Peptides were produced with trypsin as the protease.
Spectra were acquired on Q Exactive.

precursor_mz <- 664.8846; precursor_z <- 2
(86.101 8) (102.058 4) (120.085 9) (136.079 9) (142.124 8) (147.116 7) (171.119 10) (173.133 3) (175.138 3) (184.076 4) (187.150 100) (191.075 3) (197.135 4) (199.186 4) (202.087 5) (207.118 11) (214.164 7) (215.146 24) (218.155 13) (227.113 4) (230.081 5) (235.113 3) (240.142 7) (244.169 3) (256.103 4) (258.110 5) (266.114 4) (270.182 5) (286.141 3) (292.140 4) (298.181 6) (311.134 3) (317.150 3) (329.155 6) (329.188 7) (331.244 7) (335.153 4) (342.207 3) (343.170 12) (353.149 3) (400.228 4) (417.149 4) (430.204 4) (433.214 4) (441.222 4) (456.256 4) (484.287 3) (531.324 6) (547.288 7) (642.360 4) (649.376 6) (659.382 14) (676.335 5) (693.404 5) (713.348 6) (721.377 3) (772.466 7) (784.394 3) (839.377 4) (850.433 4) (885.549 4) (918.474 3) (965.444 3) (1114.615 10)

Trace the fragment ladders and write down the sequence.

The neutral mass is 1327.755 Da for the 2+ precursor at m/z 664.8846.

For the y series, read from the C-terminus and start from water plus a proton (19.018):
y1 147.116: +128.098 = K
y2 218.155: +71.039 = A
y3 331.244: +113.089 = L/I
y5 531.324: +200.080 = possibly A + E, or C + P
y6 659.382: +128.058 = Q
y7 772.466: +113.084 = L/I
y8 885.549: +113.083 = L/I
y10 1114.615: +229.066 = possibly D + N
From: last y ion; to: whole peptide (MH+); difference: 214.15 = possibly L/I + T

b series (read from the N-terminus; start 1.007, a proton):
b2 215.146: +214.139 = possibly L/I + T
b3 329.188: +114.042 = N

Across the two ladders, b 329.188 to the complement of y 885.549: 115.03 = D

What the steps support is {214.139}NDLLQ{200.080}LAK; they leave the rest open. Any L could be I.

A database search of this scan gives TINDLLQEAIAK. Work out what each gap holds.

Gap 214.139 -> TI (214.132)
Gap 200.080 -> EA (200.080)
Its calculated mass is 1327.735 Da, and the precursor gives 1327.755.

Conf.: 0.99
Labelled peaks: 147.116 is y1, 218.155 is y2, 331.244 is y3, 531.324 is y5, 659.382 is y6, 772.466 is y7, 885.549 is y8, 1114.615 is y10, 215.146 is b2, 329.188 is b3, 642.360 is y6-17, 197.135 is b2-18, 187.150 is a2, 202.087 is int(ND-28), 230.081 is int(ND), 258.110 is int(QE), 329.155 is int(QEA), 342.207 is int(DLL), 343.170 is int(IND), 456.256 is int(INDL), 484.287 is int(LLQE), 102.058 is imm(E)